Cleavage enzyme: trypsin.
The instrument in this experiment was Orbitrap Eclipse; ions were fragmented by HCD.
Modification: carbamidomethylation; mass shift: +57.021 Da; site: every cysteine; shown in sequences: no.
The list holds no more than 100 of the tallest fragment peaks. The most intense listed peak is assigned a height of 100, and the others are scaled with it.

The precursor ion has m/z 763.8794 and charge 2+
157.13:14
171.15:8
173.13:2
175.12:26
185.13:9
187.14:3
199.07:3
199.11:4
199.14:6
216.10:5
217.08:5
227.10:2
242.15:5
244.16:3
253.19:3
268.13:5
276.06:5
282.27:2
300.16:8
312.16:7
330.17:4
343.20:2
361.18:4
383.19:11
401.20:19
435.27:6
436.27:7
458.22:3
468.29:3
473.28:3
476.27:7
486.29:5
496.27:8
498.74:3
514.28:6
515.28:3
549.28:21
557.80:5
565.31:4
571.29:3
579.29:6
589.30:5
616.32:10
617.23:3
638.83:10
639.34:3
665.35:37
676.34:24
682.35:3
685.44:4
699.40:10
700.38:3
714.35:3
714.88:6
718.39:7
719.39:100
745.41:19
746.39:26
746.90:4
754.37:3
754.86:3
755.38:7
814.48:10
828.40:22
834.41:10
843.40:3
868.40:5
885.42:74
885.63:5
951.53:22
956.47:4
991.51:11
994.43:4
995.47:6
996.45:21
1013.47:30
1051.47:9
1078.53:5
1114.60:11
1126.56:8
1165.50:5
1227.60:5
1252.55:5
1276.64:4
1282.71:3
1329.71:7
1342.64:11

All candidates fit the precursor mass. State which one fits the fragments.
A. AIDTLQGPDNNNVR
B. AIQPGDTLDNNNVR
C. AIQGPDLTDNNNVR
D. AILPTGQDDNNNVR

A (AIDTLQGPDNNNVR).

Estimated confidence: secure, 99%
Interpreted peaks: a(2)+ 157.13, y(1)+ 175.12, b(2)+ 185.13, b(3)+ 300.16, internal IDT-H2O 312.16, internal IDT 330.17, internal TLQ 343.20, b(4)-H2O+ 383.19, b(4)+ 401.20, a(5)+ 486.29, b(5)-H2O+ 496.27, y(9)-NH3++ 498.74, b(5)+ 514.28, y(5)+ 616.32, b(7)-NH3+ 682.35, y(7)+ 828.40, y(8)-NH3+ 868.40, y(8)+ 885.42, y(9)-H2O+ 995.47, y(9)-NH3+ 996.45, y(9)+ 1013.47, y(10)+ 1126.56, y(11)+ 1227.60, y(12)+ 1342.64